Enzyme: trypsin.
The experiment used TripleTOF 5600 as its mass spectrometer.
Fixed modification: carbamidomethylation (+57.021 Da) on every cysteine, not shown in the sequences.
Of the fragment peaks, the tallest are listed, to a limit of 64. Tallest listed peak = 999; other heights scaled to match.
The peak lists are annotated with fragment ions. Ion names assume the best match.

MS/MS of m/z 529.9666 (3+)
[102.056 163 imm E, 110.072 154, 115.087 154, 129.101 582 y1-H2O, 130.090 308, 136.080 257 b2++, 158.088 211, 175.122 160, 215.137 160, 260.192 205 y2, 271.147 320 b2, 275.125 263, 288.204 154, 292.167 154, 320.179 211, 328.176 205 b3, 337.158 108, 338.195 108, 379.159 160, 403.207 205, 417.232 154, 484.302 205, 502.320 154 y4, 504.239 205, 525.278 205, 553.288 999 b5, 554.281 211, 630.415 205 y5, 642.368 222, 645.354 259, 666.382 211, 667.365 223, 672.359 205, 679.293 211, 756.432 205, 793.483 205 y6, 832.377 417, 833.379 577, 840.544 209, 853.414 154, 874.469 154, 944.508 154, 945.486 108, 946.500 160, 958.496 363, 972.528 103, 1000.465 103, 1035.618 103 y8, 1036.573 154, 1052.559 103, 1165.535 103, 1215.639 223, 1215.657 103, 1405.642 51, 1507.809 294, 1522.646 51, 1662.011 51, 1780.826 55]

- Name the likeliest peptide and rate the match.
  NRGPQIEYKEIIK
Confidence: 0.99

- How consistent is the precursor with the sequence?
  The theoretical m/z is 529.9666, which gives an error of 0.0 ppm.

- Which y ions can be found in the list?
  y2, y4, y5, y6 and y8.

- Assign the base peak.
  It is b5 at m/z 553.288: the first 5 residues (NRGPQ), charge 1+.